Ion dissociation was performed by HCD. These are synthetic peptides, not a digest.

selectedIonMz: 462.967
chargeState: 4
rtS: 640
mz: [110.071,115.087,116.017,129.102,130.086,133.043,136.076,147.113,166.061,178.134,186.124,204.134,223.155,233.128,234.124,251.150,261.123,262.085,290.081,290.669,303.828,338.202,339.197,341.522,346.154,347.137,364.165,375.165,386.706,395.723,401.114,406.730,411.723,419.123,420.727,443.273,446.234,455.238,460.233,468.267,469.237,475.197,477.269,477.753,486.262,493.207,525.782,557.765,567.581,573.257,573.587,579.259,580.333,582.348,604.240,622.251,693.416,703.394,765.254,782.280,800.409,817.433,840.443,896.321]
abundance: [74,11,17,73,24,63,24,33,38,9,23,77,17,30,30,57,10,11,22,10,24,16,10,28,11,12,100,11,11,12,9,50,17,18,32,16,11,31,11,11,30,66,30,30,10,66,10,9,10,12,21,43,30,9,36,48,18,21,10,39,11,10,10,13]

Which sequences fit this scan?
IHTRGKPYNC(+57.02)EEC(+57.02)GK
Conf.: 99%
Lower-ranked matches: none

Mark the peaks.
364.165 [y(3)]; 204.134 [y(2)]; 110.071 [imm H]; 129.102 [y(1)-H2O]; 475.197 [y(4)-H2O]; 493.207 [y(4)]; 133.043 [imm C(cam)]; 251.150 [b(2)]; 622.251 [y(5)]; 579.259 [y(14)+++]; 782.280 [y(6)]; 604.240 [y(5)-H2O]; 147.113 [y(1)]; 233.128 [internal PY-CO]; 477.269 [b(8)++]; 136.076 [imm Y]; 130.086 [y(1)-NH3]; 186.124 [y(2)-H2O]; 290.081 [internal C(+57.02)E]; 419.123 [internal C(+57.02)EE]; 693.416 [b(6)]; 223.155 [a(2)]; 338.202 [b(6)-H2O++]; 443.273 [internal TRGK]; 896.321 [y(7)]; 347.137 [y(3)-NH3]; 262.085 [internal C(+57.02)E-CO]; 468.267 [b(8)-H2O++]; 346.154 [y(3)-H2O]; 375.165 [internal PYN]; 261.123 [internal PY]; 525.782 [b(9)-NH3++]; 765.254 [y(6)-NH3]; 401.114 [internal C(+57.02)EE-H2O]

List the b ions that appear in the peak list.
b2, b6 and b8.

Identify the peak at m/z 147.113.
m/z 147.113, ion y(1), the last residue (K), charge 1+.

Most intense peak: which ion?
m/z 364.165 = y(3); the last 3 residues (CGK), charge 1+.